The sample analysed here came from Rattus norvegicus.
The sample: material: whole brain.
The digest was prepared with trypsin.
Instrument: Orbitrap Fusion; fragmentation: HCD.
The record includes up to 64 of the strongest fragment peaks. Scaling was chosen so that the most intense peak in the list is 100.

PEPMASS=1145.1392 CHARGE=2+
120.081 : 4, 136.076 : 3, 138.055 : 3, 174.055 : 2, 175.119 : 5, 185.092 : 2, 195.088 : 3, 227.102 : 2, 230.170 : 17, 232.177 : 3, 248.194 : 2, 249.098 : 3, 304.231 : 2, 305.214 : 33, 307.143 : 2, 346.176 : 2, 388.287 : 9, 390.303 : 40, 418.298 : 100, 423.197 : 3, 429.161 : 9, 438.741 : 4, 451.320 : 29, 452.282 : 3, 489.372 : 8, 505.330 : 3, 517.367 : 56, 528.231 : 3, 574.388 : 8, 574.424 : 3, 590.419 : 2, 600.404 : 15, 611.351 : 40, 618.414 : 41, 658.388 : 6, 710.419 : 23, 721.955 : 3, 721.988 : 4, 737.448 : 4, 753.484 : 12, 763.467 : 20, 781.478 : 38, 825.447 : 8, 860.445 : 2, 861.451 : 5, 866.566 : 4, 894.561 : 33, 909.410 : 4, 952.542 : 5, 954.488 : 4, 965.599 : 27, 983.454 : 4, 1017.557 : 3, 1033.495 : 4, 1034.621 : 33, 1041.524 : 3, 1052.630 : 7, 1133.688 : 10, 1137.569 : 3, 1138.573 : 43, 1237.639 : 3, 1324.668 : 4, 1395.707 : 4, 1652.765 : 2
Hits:
1) [TMTpro]-LVTYLASVPSEDVC[Carbamidomethyl]K[TMTpro] (0.99)
Modifications: a TMTpro tag on the N-terminus, carbamidomethylation on C14 and a TMTpro tag on K15 | Chemical formula: C90[13C]14H171N19[15N]4O31S | Theoretical neutral mass: 2288.2583 Da | Error: +2.4 ppm | Matched intensity: 83% | Bonds covered: 14 of 14 | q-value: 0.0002 | Protein's organism: Rattus norvegicus | Precursor neutral mass: 2288.264 Da
Marked peaks:
418.298,b1+
517.367,b2+
1138.573,y7+
618.414,b3+
611.351,y2+
390.303,a1+
781.478,b4+
305.214,tag ion
894.561,b5+
1034.621,b7-H2O+
451.320,y1+
965.599,b6+
710.419,y3+
763.467,b4-H2O+
600.404,b3-H2O+
753.484,a4+
1133.688,b8-H2O+
429.161,int(PSED)
825.447,y4+
489.372,a2+
1052.630,b7+
866.566,a5+
1324.668,y9+
954.488,y5+
1395.707,y10+
528.231,int(PSEDV)
1237.639,y8+
136.076,imm Y
1041.524,y6+
185.092,int(PS)
590.419,a3+